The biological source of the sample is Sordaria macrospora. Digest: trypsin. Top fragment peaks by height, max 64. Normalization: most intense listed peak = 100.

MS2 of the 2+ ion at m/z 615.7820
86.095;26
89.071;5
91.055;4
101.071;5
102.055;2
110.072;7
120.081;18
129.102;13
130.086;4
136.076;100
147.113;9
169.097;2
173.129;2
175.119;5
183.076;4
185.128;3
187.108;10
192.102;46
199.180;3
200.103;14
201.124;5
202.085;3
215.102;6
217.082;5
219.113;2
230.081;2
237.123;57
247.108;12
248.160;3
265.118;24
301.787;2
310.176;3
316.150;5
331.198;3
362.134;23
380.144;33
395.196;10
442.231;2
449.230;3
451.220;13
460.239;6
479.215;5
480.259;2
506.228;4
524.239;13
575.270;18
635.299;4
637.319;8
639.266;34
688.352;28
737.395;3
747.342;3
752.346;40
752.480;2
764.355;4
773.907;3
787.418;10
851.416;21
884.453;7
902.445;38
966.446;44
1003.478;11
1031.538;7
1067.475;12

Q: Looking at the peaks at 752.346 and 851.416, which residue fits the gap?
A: The gap is 99.070, which matches valine (V), residue mass 99.068.

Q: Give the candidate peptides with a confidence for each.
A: YTDVIDEM(ox)TK, 99%

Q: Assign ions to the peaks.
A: imm(L/I) at 86.095, imm(E) at 102.055, y_1-18 at 129.102, y_1-17 at 130.086, imm(Y) at 136.076, y_1 at 147.113, DV-28 internal at 187.108, DV internal at 215.102, TD internal at 217.082, a_2 at 237.123, b_2-18 at 247.108, y_2 at 248.160, b_2 at 265.118, TDV internal at 316.150, y_3-64 at 331.198, b_3-18 at 362.134, b_3 at 380.144, y_3 at 395.196, a_4 at 451.220, y_4-64 at 460.239, b_4 at 479.215, y_4-18 at 506.228, y_4 at 524.239, y_5-64 at 575.270, y_5 at 639.266, y_6-64 at 688.352, y_6 at 752.346, y_7-64 at 787.418, y_7 at 851.416, y_8-64 at 902.445, y_8 at 966.446